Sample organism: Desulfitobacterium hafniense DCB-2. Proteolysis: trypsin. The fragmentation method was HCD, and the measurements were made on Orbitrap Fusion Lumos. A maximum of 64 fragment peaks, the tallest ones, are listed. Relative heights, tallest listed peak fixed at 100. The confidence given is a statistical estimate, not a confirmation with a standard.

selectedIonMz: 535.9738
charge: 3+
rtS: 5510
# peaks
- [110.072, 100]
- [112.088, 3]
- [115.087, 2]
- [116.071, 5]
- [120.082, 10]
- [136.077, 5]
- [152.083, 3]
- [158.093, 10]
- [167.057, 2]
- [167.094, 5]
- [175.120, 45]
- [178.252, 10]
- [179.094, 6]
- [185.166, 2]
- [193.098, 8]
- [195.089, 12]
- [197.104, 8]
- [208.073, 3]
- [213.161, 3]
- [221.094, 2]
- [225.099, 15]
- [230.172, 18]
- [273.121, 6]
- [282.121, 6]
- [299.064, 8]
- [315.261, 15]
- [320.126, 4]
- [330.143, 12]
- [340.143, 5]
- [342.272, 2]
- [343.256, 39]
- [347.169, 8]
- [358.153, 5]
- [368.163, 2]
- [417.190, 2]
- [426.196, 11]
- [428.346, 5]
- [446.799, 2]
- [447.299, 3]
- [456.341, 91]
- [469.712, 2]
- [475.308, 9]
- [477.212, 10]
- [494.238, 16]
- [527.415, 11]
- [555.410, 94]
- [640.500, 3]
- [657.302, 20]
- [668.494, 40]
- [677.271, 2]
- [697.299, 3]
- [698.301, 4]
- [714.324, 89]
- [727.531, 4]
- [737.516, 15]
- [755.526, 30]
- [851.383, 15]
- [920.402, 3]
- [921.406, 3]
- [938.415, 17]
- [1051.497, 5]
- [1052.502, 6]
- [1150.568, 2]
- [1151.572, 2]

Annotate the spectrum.
175.12 y1 +R; 347.17 y3 +GD; 494.24 y4 +F; 657.30 y5 +Y; 714.32 y6 +G; 851.38 y7 +H; 426.20 y7^2+; 938.42 y8 +S; 469.71 y8^2+; 1051.50 y9 +I; 1150.57 y10 +V; 343.26 b1 +(+229.16)-I; 456.34 b2 +L; 555.41 b3 +V; 668.49 b4 +I; 755.53 b5 +S; 446.80 b6^2+ +H; 475.31 b7^2+ +G; 158.09 y1-NH3; 273.12 y2-NH3; 330.14 y3-NH3; 477.21 y4-NH3; 697.30 y6-NH3; 417.19 y7-H2O^2+; 920.40 y8-H2O; 737.52 b5-H2O; 315.26 a1; 428.35 a2; 527.42 a3; 640.50 a4; 727.53 a5; 167.09 internal HG-CO; 185.17 internal LV-CO; 193.10 internal GY-CO; 195.09 internal HG; 197.10 internal SH-CO; 213.16 internal LV; 221.09 internal GY; 225.10 internal SH; 282.12 internal SHG; 320.13 internal FGD; 358.15 internal HGY; 368.16 internal GYF; 110.07 immonium H; 112.09 immonium R-NH3; 120.08 immonium F; 136.08 immonium Y; 230.17 cleaved tag; 921.41 y8-H2O isotope; 1052.50 y9 isotope; 1151.57 y10 isotope

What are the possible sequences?
(+229.16)-ILVISHGYFGDR (99%)

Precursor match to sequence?
Compared with the calculated m/z (535.9699), the error amounts to +7.3 ppm.

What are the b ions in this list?
b1, b2, b3, b4, b5, b6 and b7.

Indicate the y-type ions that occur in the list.
y1, y3, y4, y5, y6, y7, y8, y9 and y10.

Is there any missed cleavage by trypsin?
No missed cleavages.